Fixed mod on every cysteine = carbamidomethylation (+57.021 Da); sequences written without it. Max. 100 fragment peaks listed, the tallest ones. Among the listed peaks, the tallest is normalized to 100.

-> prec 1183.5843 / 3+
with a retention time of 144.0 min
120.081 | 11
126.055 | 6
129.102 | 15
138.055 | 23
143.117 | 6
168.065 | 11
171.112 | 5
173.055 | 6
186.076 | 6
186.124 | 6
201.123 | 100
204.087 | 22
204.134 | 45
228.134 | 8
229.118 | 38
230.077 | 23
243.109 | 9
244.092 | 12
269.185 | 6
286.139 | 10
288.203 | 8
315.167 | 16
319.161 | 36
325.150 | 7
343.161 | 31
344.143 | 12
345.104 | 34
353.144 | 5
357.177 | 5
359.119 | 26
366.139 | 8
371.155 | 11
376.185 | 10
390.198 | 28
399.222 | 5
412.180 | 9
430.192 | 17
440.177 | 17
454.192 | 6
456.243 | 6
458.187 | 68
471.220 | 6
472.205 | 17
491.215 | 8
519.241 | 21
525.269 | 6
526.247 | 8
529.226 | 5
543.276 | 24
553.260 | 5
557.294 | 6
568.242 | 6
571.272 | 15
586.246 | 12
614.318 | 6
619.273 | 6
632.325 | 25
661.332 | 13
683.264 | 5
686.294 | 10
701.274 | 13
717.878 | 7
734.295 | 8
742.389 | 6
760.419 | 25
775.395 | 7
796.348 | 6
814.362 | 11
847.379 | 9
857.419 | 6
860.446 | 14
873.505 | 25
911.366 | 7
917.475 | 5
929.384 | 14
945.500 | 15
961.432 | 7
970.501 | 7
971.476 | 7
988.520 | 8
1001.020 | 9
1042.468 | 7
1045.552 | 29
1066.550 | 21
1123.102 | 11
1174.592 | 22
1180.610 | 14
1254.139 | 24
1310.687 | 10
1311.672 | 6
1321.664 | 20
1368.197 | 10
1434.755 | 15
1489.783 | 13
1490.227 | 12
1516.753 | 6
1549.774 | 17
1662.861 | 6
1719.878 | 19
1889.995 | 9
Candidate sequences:
- DIDGGIDQDIFDINQGLGLDLFEGDIKLEAN(deam)GK (very strong)
Modifications: deamidation on N31
Calculated mass: 3547.7206 Da
Share of listed intensity explained: 75%
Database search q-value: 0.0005
From protein: Meprin A subunit beta (Mep1b, Q61847)
Protein positions: 30-62
Taxon: Mus musculus
Stretches of unproven order: D1-I2, D12-I13, N14-Q15, G16-L17, G32-K33
Fragment assignments: {"F immonium": 120.08, "y1-H2O": 129.10, "internal-GI-CO": 143.12, "internal-GI": 171.11, "internal-DG": 173.06, "y2-H2O": 186.12, "a2": 201.12, "y2": 204.13, "internal-IN": 228.13, "b2": 229.12, "internal-DGG": 230.08, "internal-NQ": 243.11, "internal-DQ": 244.09, "internal-IDG": 286.14, "y3": 319.16, "internal-DIN": 343.16, "b3": 344.14, "internal-IDQ": 357.18, "internal-DQD": 359.12, "internal-DIF": 376.19, "y4": 390.20, "internal-LGLD": 399.22, "a5": 430.19, "b5-H2O": 440.18, "b5": 458.19, "internal-DINQ": 471.22, "internal-IDQD": 472.21, "internal-DIFD": 491.22, "y5": 519.24, "a6": 543.28, "b6-H2O": 553.26, "b6": 571.27, "y6-H2O": 614.32, "y6": 632.33, "y12^2": 661.33, "b7": 686.29, "y13^2": 717.88, "y7": 760.42, "y14^2": 775.40, "b8-H2O": 796.35, "b8": 814.36, "y16^2": 860.45, "y8": 873.51, "b9-H2O": 911.37, "b9": 929.38, "y18^2": 945.50, "y9": 988.52, "y19-NH3^2": 1001.02, "b10": 1042.47, "y10": 1045.55, "y20^2": 1066.55, "y11": 1174.59, "y22^2": 1180.61, "y23^2": 1254.14, "y24^2": 1310.69, "y12": 1321.66, "y25^2": 1368.20, "y13": 1434.76, "y14": 1549.77, "y15": 1662.86, "y16": 1719.88, "y18": 1890.00}

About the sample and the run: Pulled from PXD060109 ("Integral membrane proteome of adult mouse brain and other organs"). The sample under study is from Mus musculus. Sample conditions: genotype: wild type; material: kidney; extract: integral membrane fraction (carbonate-extracted); time: adult. Digestion was done with trypsin.